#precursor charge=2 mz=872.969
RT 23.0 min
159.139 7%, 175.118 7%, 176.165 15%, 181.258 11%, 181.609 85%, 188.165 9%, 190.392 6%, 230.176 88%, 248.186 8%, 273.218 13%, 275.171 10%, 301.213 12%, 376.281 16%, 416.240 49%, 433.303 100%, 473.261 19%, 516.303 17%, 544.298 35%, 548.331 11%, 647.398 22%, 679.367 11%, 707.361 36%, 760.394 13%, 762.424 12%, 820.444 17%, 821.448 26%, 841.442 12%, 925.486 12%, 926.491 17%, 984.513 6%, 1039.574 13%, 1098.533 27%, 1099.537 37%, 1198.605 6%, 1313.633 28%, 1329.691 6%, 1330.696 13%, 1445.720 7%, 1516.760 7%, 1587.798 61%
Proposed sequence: (+229.16)-ADGAYLYDVDGK(+229.16) (confidence 0.99)
Chemical formula: C73[13C]8H123N15[15N]2O25
Explained intensity: 46%
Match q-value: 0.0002
Protein: Glutamate-1-semialdehyde 2,1-aminomutase (hemL, Q8X4V5)
Location: 39-50
Protein's organism: Escherichia coli
Ions assigned: 273.218 -> a1 | 301.213 -> b1 | 376.281 -> y1 | 416.240 -> b2 | 433.303 -> y2 | 473.261 -> b3 | 516.303 -> a4 | 544.298 -> b4 | 548.331 -> y3 | 647.398 -> y4 | 679.367 -> a5 | 707.361 -> b5 | 762.424 -> y5 | 820.444 -> b6 | 925.486 -> y6 | 1098.533 -> b8 | 1329.691 -> y10

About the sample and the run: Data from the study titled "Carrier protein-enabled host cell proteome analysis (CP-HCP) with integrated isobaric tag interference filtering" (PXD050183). The sample under study is from Escherichia coli. Sample details: strain: DH5-alpha; material: cell lysate digest; medium: LB broth. Digestion enzyme: trypsin. Tandem mass spectra were obtained on Orbitrap Fusion by means of HCD fragmentation.